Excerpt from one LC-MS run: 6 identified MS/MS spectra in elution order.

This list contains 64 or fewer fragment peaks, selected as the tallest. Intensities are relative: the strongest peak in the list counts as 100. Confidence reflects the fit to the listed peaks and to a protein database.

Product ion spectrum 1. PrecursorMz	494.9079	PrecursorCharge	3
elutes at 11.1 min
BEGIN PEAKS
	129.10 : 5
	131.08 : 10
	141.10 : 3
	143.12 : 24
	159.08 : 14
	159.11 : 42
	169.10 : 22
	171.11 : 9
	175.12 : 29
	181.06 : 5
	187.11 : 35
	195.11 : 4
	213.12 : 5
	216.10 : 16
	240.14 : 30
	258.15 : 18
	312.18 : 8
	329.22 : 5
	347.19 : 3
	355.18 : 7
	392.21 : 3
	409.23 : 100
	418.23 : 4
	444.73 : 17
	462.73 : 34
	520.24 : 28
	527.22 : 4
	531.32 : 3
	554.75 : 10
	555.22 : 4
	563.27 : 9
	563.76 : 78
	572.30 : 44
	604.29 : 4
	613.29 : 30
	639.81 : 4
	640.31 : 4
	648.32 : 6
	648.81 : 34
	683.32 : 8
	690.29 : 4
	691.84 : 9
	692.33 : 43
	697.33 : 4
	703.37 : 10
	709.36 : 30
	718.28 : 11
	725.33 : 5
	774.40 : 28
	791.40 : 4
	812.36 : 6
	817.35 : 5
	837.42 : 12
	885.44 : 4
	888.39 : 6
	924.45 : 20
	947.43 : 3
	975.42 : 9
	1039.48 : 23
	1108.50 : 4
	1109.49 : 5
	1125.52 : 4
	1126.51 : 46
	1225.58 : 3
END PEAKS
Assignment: VSAVSN[+0.9840]SQHYPHR - 0.99
PTMs: deamidation on N6
Theoretical neutral mass: 1481.7011 Da
Precursor mass error: +0.5 ppm
Explained intensity: 82%
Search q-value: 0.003
Protein match: Histone-lysine N-methyltransferase SETD5 (SETD5, Q9C0A6)
Peak identities:
BEGIN PEAKS
	129.10 : 5 [?]
	131.08 : 10 [internal SA-28]
	141.10 : 3 [?]
	143.12 : 24 [internal AV-28]
	159.08 : 14 [internal SA]
	159.11 : 42 [a2]
	169.10 : 22 [b2-18]
	171.11 : 9 [internal AV]
	175.12 : 29 [y1]
	181.06 : 5 [?]
	187.11 : 35 [b2]
	195.11 : 4 [?]
	213.12 : 5 [?]
	216.10 : 16 [internal SQ]
	240.14 : 30 [b3-18]
	258.15 : 18 [b3]
	312.18 : 8 [y2]
	329.22 : 5 [?]
	347.19 : 3 [?]
	355.18 : 7 [y5^2]
	392.21 : 3 [y3-17]
	409.23 : 100 [y3]
	418.23 : 4 [?]
	444.73 : 17 [?]
	462.73 : 34 [y7^2]
	520.24 : 28 [y8^2]
	527.22 : 4 [?]
	531.32 : 3 [?]
	554.75 : 10 [y9-18^2]
	555.22 : 4 [?]
	563.27 : 9 [?]
	563.76 : 78 [y9^2]
	572.30 : 44 [y4]
	604.29 : 4 [y10-18^2]
	613.29 : 30 [y10^2]
	639.81 : 4 [y11-18^2]
	640.31 : 4 [y11-18^2 13C]
	648.32 : 6 [?]
	648.81 : 34 [y11^2]
	683.32 : 8 [y12-18^2]
	690.29 : 4 [?]
	691.84 : 9 [?]
	692.33 : 43 [y12^2]
	697.33 : 4 [?]
	703.37 : 10 [?]
	709.36 : 30 [y5]
	718.28 : 11 [?]
	725.33 : 5 [?]
	774.40 : 28 [?]
	791.40 : 4 [?]
	812.36 : 6 [?]
	817.35 : 5 [?]
	837.42 : 12 [y6]
	885.44 : 4 [?]
	888.39 : 6 [?]
	924.45 : 20 [y7]
	947.43 : 3 [?]
	975.42 : 9 [?]
	1039.48 : 23 [y8]
	1108.50 : 4 [y9-18]
	1109.49 : 5 [y9-17]
	1125.52 : 4 [?]
	1126.51 : 46 [y9]
	1225.58 : 3 [y10]
END PEAKS

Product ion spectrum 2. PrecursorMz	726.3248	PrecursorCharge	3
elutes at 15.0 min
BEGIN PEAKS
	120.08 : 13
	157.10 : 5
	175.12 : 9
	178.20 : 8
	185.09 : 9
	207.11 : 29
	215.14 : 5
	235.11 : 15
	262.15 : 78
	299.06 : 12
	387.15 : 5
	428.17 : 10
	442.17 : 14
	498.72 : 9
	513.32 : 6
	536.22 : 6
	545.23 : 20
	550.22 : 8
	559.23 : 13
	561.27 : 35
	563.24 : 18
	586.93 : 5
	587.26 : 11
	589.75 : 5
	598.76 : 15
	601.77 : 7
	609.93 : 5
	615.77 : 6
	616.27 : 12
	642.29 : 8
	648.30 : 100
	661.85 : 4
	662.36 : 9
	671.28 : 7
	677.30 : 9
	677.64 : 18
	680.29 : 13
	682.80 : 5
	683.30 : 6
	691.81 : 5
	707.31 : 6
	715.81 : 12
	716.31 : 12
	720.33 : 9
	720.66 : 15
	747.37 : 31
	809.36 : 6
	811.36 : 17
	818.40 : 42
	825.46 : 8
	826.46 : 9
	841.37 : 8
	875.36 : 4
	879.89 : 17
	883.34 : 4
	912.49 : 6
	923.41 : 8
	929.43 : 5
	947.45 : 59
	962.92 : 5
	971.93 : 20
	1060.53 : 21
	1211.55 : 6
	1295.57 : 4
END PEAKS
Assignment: FSPSHSSM[+31.9898]SHLEAVSPSDSR - 0.85
PTMs: dioxidation on M8
Theoretical neutral mass: 2175.9491 Da
Precursor mass error: +1.6 ppm
Explained intensity: 71%
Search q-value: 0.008
Protein match: Histone-lysine N-methyltransferase SETD5 (SETD5, Q9C0A6)
Peak identities:
BEGIN PEAKS
	120.08 : 13 [F immonium]
	157.10 : 5 [internal SP-28]
	175.12 : 9 [y1]
	178.20 : 8 [?]
	185.09 : 9 [internal SP]
	207.11 : 29 [a2]
	215.14 : 5 [?]
	235.11 : 15 [b2]
	262.15 : 78 [y2]
	299.06 : 12 [?]
	387.15 : 5 [internal SPSD]
	428.17 : 10 [?]
	442.17 : 14 [?]
	498.72 : 9 [?]
	513.32 : 6 [?]
	536.22 : 6 [?]
	545.23 : 20 [?]
	550.22 : 8 [b10-18^2]
	559.23 : 13 [b10^2]
	561.27 : 35 [y5]
	563.24 : 18 [?]
	586.93 : 5 [?]
	587.26 : 11 [?]
	589.75 : 5 [?]
	598.76 : 15 [?]
	601.77 : 7 [?]
	609.93 : 5 [?]
	615.77 : 6 [b11^2]
	616.27 : 12 [?]
	642.29 : 8 [?]
	648.30 : 100 [y6]
	661.85 : 4 [?]
	662.36 : 9 [?]
	671.28 : 7 [b12-18^2]
	677.30 : 9 [y19^3]
	677.64 : 18 [y19^3 13C]
	680.29 : 13 [b12^2]
	682.80 : 5 [?]
	683.30 : 6 [?]
	691.81 : 5 [?]
	707.31 : 6 [?]
	715.81 : 12 [b13^2]
	716.31 : 12 [b13^2 13C]
	720.33 : 9 [precursor-18^3]
	720.66 : 15 [precursor-18^3 13C]
	747.37 : 31 [y7]
	809.36 : 6 [?]
	811.36 : 17 [y15^2]
	818.40 : 42 [y8]
	825.46 : 8 [?]
	826.46 : 9 [?]
	841.37 : 8 [?]
	875.36 : 4 [?]
	879.89 : 17 [y16^2]
	883.34 : 4 [?]
	912.49 : 6 [?]
	923.41 : 8 [y17^2]
	929.43 : 5 [y9-18]
	947.45 : 59 [y9]
	962.92 : 5 [y18-18^2]
	971.93 : 20 [y18^2]
	1060.53 : 21 [y10]
	1211.55 : 6 [?]
	1295.57 : 4 [?]
END PEAKS

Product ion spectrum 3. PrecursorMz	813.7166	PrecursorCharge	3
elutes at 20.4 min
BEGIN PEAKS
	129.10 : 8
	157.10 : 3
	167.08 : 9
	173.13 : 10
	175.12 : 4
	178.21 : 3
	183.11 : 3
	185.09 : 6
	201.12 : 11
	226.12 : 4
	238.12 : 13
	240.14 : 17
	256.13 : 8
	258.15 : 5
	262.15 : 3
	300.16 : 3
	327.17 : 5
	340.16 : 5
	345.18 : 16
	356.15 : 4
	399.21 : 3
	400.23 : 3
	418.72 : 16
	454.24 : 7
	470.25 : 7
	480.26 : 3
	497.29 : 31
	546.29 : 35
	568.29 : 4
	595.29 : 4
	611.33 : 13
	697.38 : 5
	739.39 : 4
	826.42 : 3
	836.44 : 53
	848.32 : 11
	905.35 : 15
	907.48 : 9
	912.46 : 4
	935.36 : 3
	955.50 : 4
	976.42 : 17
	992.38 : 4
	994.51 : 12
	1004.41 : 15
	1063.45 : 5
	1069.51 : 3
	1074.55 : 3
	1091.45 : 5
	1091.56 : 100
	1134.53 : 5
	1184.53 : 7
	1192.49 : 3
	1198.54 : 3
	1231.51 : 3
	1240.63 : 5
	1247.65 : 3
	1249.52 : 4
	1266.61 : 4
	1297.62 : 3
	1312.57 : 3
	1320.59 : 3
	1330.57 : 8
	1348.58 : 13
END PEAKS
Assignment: GSLSPGGERAC[+47.9847]EGVPSAPQNPPQR - 0.90
PTMs: trioxidation on C11
Theoretical neutral mass: 2438.1244 Da
Precursor mass error: +1.4 ppm
Explained intensity: 77%
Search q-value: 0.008
Protein match: Histone-lysine N-methyltransferase SETD5 (SETD5, Q9C0A6)
Peak identities:
BEGIN PEAKS
	129.10 : 8 [internal GV-28]
	157.10 : 3 [internal GV]
	167.08 : 9 [internal SP-18]
	173.13 : 10 [internal SL-28]
	175.12 : 4 [y1]
	178.21 : 3 [?]
	183.11 : 3 [internal SL-18]
	185.09 : 6 [internal SP]
	201.12 : 11 [internal SL]
	226.12 : 4 [internal PQ]
	238.12 : 13 [internal PSA-18]
	240.14 : 17 [b3-18]
	256.13 : 8 [internal PSA]
	258.15 : 5 [b3]
	262.15 : 3 [?]
	300.16 : 3 [?]
	327.17 : 5 [b4-18]
	340.16 : 5 [internal PQN]
	345.18 : 16 [b4]
	356.15 : 4 [?]
	399.21 : 3 [?]
	400.23 : 3 [y3]
	418.72 : 16 [y7^2]
	454.24 : 7 [y8^2]
	470.25 : 7 [?]
	480.26 : 3 [y4-17]
	497.29 : 31 [y4]
	546.29 : 35 [y10^2]
	568.29 : 4 [internal PGGERA]
	595.29 : 4 [internal PSAPQN]
	611.33 : 13 [y5]
	697.38 : 5 [?]
	739.39 : 4 [y6]
	826.42 : 3 [?]
	836.44 : 53 [y7]
	848.32 : 11 [?]
	905.35 : 15 [?]
	907.48 : 9 [y8]
	912.46 : 4 [b10]
	935.36 : 3 [?]
	955.50 : 4 [?]
	976.42 : 17 [?]
	992.38 : 4 [?]
	994.51 : 12 [y9]
	1004.41 : 15 [?]
	1063.45 : 5 [b11]
	1069.51 : 3 [?]
	1074.55 : 3 [?]
	1091.45 : 5 [?]
	1091.56 : 100 [y10]
	1134.53 : 5 [?]
	1184.53 : 7 [?]
	1192.49 : 3 [b12]
	1198.54 : 3 [?]
	1231.51 : 3 [b13-18]
	1240.63 : 5 [?]
	1247.65 : 3 [y12]
	1249.52 : 4 [b13]
	1266.61 : 4 [?]
	1297.62 : 3 [?]
	1312.57 : 3 [?]
	1320.59 : 3 [a14]
	1330.57 : 8 [b14-18]
	1348.58 : 13 [b14]
END PEAKS

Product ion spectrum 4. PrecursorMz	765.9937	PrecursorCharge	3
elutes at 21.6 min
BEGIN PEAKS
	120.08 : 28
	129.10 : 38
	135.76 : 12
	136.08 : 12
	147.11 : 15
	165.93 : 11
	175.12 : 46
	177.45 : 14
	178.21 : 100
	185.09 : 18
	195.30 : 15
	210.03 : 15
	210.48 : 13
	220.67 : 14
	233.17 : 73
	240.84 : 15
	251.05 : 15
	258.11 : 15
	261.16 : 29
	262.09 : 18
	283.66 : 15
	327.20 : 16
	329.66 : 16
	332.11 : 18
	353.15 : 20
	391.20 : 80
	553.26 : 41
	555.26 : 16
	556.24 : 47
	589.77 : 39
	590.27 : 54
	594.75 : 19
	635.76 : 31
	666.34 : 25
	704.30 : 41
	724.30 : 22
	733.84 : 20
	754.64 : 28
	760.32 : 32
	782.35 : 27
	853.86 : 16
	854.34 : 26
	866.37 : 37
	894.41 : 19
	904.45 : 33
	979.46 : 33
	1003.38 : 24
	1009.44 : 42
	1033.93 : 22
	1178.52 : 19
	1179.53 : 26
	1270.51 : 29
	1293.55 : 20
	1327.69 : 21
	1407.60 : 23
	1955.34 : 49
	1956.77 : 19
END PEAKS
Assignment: QTGTNAC[+57.0215]GVNN[+0.9840]GGC[+57.0215]THLC[+57.0215]FAR - 0.90
PTMs: carbamidomethylation on C7, deamidation on N11, carbamidomethylation on C14 and carbamidomethylation on C18
Theoretical neutral mass: 2294.9579 Da
Precursor mass error: +0.6 ppm
Explained intensity: 34%
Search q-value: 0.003
Protein match: Low-density lipoprotein receptor-related protein 4 (LRP4, O75096)
Peak identities:
BEGIN PEAKS
	120.08 : 28 [F immonium]
	129.10 : 38 [?]
	135.76 : 12 [?]
	136.08 : 12 [?]
	147.11 : 15 [?]
	165.93 : 11 [?]
	175.12 : 46 [y1]
	177.45 : 14 [?]
	178.21 : 100 [?]
	185.09 : 18 [?]
	195.30 : 15 [?]
	210.03 : 15 [?]
	210.48 : 13 [?]
	220.67 : 14 [?]
	233.17 : 73 [?]
	240.84 : 15 [?]
	251.05 : 15 [?]
	258.11 : 15 [?]
	261.16 : 29 [?]
	262.09 : 18 [?]
	283.66 : 15 [?]
	327.20 : 16 [?]
	329.66 : 16 [?]
	332.11 : 18 [?]
	353.15 : 20 [?]
	391.20 : 80 [?]
	553.26 : 41 [y4]
	555.26 : 16 [b6-18]
	556.24 : 47 [b6-17]
	589.77 : 39 [y10^2]
	590.27 : 54 [y10^2 13C]
	594.75 : 19 [?]
	635.76 : 31 [?]
	666.34 : 25 [y5]
	704.30 : 41 [y12^2]
	724.30 : 22 [?]
	733.84 : 20 [?]
	754.64 : 28 [?]
	760.32 : 32 [precursor-17^3]
	782.35 : 27 [y14^2]
	853.86 : 16 [?]
	854.34 : 26 [?]
	866.37 : 37 [?]
	894.41 : 19 [?]
	904.45 : 33 [y7]
	979.46 : 33 [?]
	1003.38 : 24 [?]
	1009.44 : 42 [?]
	1033.93 : 22 [y19^2]
	1178.52 : 19 [y10]
	1179.53 : 26 [y10 13C]
	1270.51 : 29 [?]
	1293.55 : 20 [y11]
	1327.69 : 21 [?]
	1407.60 : 23 [y12]
	1955.34 : 49 [?]
	1956.77 : 19 [?]
END PEAKS

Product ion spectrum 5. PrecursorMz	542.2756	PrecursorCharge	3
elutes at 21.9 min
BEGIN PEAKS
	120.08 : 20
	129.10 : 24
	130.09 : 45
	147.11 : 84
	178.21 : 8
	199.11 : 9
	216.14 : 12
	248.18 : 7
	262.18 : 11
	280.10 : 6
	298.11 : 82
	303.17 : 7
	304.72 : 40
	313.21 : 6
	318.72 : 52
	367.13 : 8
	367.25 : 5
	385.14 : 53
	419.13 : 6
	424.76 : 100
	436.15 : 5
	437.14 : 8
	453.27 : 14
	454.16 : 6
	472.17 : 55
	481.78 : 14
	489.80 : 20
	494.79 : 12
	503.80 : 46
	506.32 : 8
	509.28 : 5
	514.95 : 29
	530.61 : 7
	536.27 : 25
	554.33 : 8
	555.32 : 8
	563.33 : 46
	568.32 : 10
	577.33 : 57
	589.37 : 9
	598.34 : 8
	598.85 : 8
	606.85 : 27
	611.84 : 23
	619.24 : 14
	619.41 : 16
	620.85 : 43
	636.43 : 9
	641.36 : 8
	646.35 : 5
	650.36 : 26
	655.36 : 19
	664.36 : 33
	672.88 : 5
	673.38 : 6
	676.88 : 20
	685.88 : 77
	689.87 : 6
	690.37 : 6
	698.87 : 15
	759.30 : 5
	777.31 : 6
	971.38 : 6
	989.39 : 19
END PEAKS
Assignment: RRPLLPDGTFSSC[+47.9847]K - 0.90
PTMs: trioxidation on C13
Theoretical neutral mass: 1623.8039 Da
Precursor mass error: +0.7 ppm
Explained intensity: 66%
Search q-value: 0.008
Protein match: Histone-lysine N-methyltransferase SETD5 (SETD5, Q9C0A6)
Peak identities:
BEGIN PEAKS
	120.08 : 20 [F immonium]
	129.10 : 24 [y1-18]
	130.09 : 45 [y1-17]
	147.11 : 84 [y1]
	178.21 : 8 [?]
	199.11 : 9 [?]
	216.14 : 12 [?]
	248.18 : 7 [?]
	262.18 : 11 [b4^2]
	280.10 : 6 [y2-18]
	298.11 : 82 [y2]
	303.17 : 7 [?]
	304.72 : 40 [?]
	313.21 : 6 [b2]
	318.72 : 52 [b5^2]
	367.13 : 8 [y3-18]
	367.25 : 5 [b6^2]
	385.14 : 53 [y3]
	419.13 : 6 [?]
	424.76 : 100 [b7^2]
	436.15 : 5 [?]
	437.14 : 8 [?]
	453.27 : 14 [b8^2]
	454.16 : 6 [y4-18]
	472.17 : 55 [y4]
	481.78 : 14 [?]
	489.80 : 20 [?]
	494.79 : 12 [b9-18^2]
	503.80 : 46 [b9^2]
	506.32 : 8 [b4-17]
	509.28 : 5 [?]
	514.95 : 29 [?]
	530.61 : 7 [?]
	536.27 : 25 [precursor-18^3]
	554.33 : 8 [?]
	555.32 : 8 [?]
	563.33 : 46 [?]
	568.32 : 10 [b10-18^2]
	577.33 : 57 [b10^2]
	589.37 : 9 [?]
	598.34 : 8 [?]
	598.85 : 8 [?]
	606.85 : 27 [?]
	611.84 : 23 [b11-18^2]
	619.24 : 14 [y5]
	619.41 : 16 [b5-17]
	620.85 : 43 [b11^2]
	636.43 : 9 [b5]
	641.36 : 8 [?]
	646.35 : 5 [?]
	650.36 : 26 [?]
	655.36 : 19 [b12-18^2]
	664.36 : 33 [b12^2]
	672.88 : 5 [?]
	673.38 : 6 [?]
	676.88 : 20 [?]
	685.88 : 77 [?]
	689.87 : 6 [?]
	690.37 : 6 [?]
	698.87 : 15 [?]
	759.30 : 5 [y7-18]
	777.31 : 6 [y7]
	971.38 : 6 [y9-18]
	989.39 : 19 [y9]
END PEAKS

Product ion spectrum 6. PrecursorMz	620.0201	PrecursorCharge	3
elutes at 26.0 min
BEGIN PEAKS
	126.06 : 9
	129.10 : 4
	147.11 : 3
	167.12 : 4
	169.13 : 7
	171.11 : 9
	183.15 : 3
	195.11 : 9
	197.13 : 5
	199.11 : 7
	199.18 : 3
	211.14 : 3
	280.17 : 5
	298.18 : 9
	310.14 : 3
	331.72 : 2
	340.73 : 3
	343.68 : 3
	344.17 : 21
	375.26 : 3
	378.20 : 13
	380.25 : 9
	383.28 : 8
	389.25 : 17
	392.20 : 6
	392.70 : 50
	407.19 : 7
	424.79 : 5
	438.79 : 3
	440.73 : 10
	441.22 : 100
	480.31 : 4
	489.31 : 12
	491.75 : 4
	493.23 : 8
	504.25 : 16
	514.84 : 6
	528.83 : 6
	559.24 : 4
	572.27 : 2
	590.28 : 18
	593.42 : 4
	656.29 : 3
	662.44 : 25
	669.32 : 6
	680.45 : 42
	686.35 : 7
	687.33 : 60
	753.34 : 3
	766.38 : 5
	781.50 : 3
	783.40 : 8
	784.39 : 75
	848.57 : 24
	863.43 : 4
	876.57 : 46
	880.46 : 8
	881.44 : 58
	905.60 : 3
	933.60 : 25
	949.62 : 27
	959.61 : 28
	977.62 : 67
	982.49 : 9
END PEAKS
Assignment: LLRPLSPVTPPPPN[+0.9840]SGSK - 0.99
PTMs: deamidation on N14
Theoretical neutral mass: 1857.0360 Da
Precursor mass error: +1.3 ppm
Explained intensity: 89%
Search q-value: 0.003
Protein match: Histone-lysine N-methyltransferase SETD5 (SETD5, Q9C0A6)
Peak identities:
BEGIN PEAKS
	126.06 : 9 [?]
	129.10 : 4 [y1-18]
	147.11 : 3 [y1]
	167.12 : 4 [internal PP-28]
	169.13 : 7 [internal PV-28]
	171.11 : 9 [internal TP-28]
	183.15 : 3 [internal PL-28]
	195.11 : 9 [internal PP]
	197.13 : 5 [internal PV]
	199.11 : 7 [internal TP]
	199.18 : 3 [a2]
	211.14 : 3 [internal PL]
	280.17 : 5 [internal PLS-18]
	298.18 : 9 [internal PLS]
	310.14 : 3 [internal PPN[+0.9840]]
	331.72 : 2 [b6-18^2]
	340.73 : 3 [b6^2]
	343.68 : 3 [?]
	344.17 : 21 [y7^2]
	375.26 : 3 [?]
	378.20 : 13 [y4]
	380.25 : 9 [b7-18^2]
	383.28 : 8 [b3]
	389.25 : 17 [b7^2]
	392.20 : 6 [?]
	392.70 : 50 [y8^2]
	407.19 : 7 [internal PPPN[+0.9840]]
	424.79 : 5 [?]
	438.79 : 3 [b8^2]
	440.73 : 10 [?]
	441.22 : 100 [y9^2]
	480.31 : 4 [b9-18^2]
	489.31 : 12 [b9^2]
	491.75 : 4 [y10^2]
	493.23 : 8 [y5]
	504.25 : 16 [internal PPPPN[+0.9840]]
	514.84 : 6 [?]
	528.83 : 6 [b10-18^2]
	559.24 : 4 [?]
	572.27 : 2 [y6-18]
	590.28 : 18 [y6]
	593.42 : 4 [b5]
	656.29 : 3 [?]
	662.44 : 25 [b6-18]
	669.32 : 6 [y7-18]
	680.45 : 42 [b6]
	686.35 : 7 [?]
	687.33 : 60 [y7]
	753.34 : 3 [?]
	766.38 : 5 [y8-18]
	781.50 : 3 [?]
	783.40 : 8 [?]
	784.39 : 75 [y8]
	848.57 : 24 [a8]
	863.43 : 4 [y9-18]
	876.57 : 46 [b8]
	880.46 : 8 [?]
	881.44 : 58 [y9]
	905.60 : 3 [?]
	933.60 : 25 [?]
	949.62 : 27 [a9]
	959.61 : 28 [b9-18]
	977.62 : 67 [b9]
	982.49 : 9 [y10]
END PEAKS

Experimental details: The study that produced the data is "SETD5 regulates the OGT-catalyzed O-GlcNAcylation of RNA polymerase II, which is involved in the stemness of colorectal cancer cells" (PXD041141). The sample was obtained from Homo sapiens. The study asks how SETD5 drives stemness of colorectal cancer cells and whether it mediates OGT-catalyzed O-GlcNAcylation of RNA polymerase II. For mass spectrometry, Flag-tagged SETD5 was expressed in HEK293T cells together with OGT under OGA inhibitor (Thiamet-G) treatment, immunoprecipitated, and gel-digested to map its O-GlcNAcylation sites. Recorded for this sample: material: cells; genotype: overexpression of Flag-tagged SETD5 and OGT; treatment: Thiamet-G (OGA inhibitor); extract: anti-FLAG immunoprecipitation, SETD5 gel band in-gel tryptic digest. The enzyme used for digestion was trypsin. Spectra were recorded on Orbitrap Fusion Lumos using HCD fragmentation.